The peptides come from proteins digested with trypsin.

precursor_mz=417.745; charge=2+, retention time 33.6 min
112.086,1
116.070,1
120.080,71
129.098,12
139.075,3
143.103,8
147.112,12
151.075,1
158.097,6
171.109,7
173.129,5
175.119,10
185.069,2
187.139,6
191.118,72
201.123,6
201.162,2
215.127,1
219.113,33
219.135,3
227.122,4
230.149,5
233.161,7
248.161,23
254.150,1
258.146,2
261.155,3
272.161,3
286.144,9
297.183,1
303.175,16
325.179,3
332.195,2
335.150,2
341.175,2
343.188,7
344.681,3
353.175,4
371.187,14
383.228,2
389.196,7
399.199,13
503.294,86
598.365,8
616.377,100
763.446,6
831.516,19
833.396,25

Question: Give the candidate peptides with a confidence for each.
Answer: AFLSLGAR
Reliability: 98%
Competing matches: none in contention

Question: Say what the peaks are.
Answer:
616.377,y6
503.294,y5
191.118,a2
120.080,immonium F
219.113,b2
303.175,y3
175.119,y1
598.365,y6-H2O
201.123,internal-LS
763.446,y7
173.129,internal-LS-CO
258.146,internal-SLG
332.195,b3
112.086,immonium R-NH3

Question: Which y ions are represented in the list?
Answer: y1, y3, y5, y6 and y7.